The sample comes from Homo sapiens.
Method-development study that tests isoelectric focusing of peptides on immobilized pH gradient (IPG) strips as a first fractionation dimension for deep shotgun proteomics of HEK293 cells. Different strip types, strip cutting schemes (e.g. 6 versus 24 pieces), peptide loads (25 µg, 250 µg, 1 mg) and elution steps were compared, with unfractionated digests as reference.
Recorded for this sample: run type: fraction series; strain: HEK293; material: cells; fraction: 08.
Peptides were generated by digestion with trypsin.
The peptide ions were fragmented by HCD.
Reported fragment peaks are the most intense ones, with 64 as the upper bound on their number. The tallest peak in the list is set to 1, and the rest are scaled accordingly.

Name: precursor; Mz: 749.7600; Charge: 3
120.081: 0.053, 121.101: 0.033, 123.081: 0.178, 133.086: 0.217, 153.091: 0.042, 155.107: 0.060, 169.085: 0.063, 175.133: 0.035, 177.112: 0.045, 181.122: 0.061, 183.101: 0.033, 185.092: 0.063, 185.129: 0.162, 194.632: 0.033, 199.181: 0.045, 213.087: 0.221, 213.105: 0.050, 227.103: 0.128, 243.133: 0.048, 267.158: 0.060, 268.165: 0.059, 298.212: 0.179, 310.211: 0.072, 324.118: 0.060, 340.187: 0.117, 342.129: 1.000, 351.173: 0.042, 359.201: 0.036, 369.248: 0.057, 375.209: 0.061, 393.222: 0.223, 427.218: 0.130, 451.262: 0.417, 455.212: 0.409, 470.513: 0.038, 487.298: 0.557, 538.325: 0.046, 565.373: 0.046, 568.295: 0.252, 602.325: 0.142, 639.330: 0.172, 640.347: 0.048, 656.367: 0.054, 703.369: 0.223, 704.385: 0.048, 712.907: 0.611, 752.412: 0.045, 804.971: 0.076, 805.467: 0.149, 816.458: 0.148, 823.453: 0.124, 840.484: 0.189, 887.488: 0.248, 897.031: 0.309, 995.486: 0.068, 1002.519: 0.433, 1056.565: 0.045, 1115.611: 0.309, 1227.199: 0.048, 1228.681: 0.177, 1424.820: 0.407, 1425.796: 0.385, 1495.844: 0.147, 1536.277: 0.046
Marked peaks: 487.30 is y4, 602.33 is y5 +D, 703.37 is y6 +T, 816.46 is y7 +L, 887.49 is y8 +A, 1002.52 is y9 +D, 1115.61 is y10 +L, 1228.68 is y11 +L, 1424.82 is y13 +PV, 712.91 is y13²⁺, 1495.84 is y14 +A, 804.97 is y15²⁺ +I, 840.48 is y16²⁺ +A, 897.03 is y17²⁺ +L, 213.09 is b2 +N(+0.98)P, 342.13 is b3 +E, 455.21 is b4 +I, 568.30 is b5 +L, 639.33 is b6 +A, 752.41 is b7 +I, 823.45 is b8 +A, 704.39 is y13-NH3²⁺, 324.12 is b3-H2O, 185.09 is a2, 427.22 is a4, 185.13 is internal LA, 227.10 is internal PE, 243.13 is internal EI, 268.17 is internal APV, 298.21 is internal ILA, 310.21 is internal PVL, 340.19 is internal PEI, 369.25 is internal LAIA, 538.33 is internal PVLLD
Matches:
* N(+0.98)PEILAIAPVLLDALTDPSRK [high]
Mass error: +2.7 ppm | Protein's organism: Homo sapiens | Order taken from the database: N1-P2, P9-V10, P18-K21